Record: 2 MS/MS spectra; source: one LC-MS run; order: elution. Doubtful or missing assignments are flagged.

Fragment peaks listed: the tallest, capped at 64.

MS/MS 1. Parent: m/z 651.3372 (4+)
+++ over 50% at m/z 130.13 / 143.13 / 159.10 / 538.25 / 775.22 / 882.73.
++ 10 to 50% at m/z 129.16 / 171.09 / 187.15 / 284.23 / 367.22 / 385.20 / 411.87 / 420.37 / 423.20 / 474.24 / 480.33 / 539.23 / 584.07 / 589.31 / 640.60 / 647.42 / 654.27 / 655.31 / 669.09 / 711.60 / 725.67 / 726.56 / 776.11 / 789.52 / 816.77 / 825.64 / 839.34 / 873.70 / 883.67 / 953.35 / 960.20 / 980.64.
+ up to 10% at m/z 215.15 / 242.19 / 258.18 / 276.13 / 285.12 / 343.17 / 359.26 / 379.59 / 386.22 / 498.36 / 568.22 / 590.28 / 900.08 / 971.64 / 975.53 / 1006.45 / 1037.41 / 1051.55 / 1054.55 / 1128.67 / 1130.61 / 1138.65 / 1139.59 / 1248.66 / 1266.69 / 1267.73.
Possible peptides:
* GILTLK(me)YPIEHGIVTNWDDM(ox)EK 25%
Peaks accounted for: 276.13 = y2; 423.20 = y3; 538.25 = y4; 839.34 = y6; 420.37 = y6++; 953.35 = y7; 1054.55 = y8; 1266.69 = y10; 171.09 = b2; 284.23 = b3; 385.20 = b4; 498.36 = b5; 669.09 = b12++; 725.67 = b13++; 775.22 = b14++; 825.64 = b15++; 882.73 = b16++; 975.53 = b17++; 129.16 = y1-H2O; 130.13 = y1-NH3; 258.18 = y2-H2O; 1037.41 = y8-NH3; 1248.66 = y10-H2O; 367.22 = b4-H2O; 480.33 = b5-H2O; 873.70 = b16-H2O++; 143.13 = a2; 640.60 = b11++ or b6; 159.10 = Imm-W; 386.22 = b4 isotope; 539.23 = y4 isotope; 1267.73 = y10 isotope

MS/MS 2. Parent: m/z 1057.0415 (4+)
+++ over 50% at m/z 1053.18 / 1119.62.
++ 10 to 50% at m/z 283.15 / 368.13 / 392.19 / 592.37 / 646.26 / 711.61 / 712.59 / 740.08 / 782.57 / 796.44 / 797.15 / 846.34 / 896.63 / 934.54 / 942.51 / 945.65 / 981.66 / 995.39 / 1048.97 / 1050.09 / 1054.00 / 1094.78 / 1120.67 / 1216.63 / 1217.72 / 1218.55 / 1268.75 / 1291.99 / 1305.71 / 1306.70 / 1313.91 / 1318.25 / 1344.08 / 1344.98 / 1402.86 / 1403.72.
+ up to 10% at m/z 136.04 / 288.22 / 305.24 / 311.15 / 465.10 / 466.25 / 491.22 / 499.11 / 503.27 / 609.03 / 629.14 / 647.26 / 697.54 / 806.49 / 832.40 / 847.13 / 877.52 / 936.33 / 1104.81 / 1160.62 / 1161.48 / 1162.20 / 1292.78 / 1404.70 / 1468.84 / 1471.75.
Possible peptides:
* RGILTLKYPIEHGIVTNWDDMEKIWHHTFYNELR 90%
PTMs: none | Elemental formula: C195H290N52O52S | Calculated mass: 4224.1367 Da
Peaks accounted for: 288.22 = y2; 942.51 = y7; 1216.63 = y9; 609.03 = y9++; 1160.62 = y17++; 1217.72 = y18++; 782.57 = b7; 392.19 = b7++; 945.65 = b8; 711.61 = b12++; 740.08 = b13++; 796.44 = b14++; 846.34 = b15++; 896.63 = b16++; 1161.48 = b20++; 1291.99 = b22++; 1402.86 = y22++ or y10; 136.04 = Imm-Y

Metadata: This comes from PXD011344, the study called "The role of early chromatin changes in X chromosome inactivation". The material is from Mus musculus. Nuclear extracts, anti-FLAG M2 magnetic bead IP, on-bead trypsin/LysC digestion, C18 StageTip desalting; nano-LC on 50 cm C18 column, 100 min gradient, Orbitrap Fusion with HCD fragmentation and ion trap MS2; label-free quantification. Sample conditions: strain: TX1072 female embryonic stem cell line or derived clone; material: embryonic stem cell nuclear extract; extract: anti-FLAG immunoprecipitation, on-bead digest. Cleavage enzyme: trypsin. The instrument in this experiment was Orbitrap Fusion; ions were fragmented by HCD. Expect fragment mass errors of up to 0.5 m/z.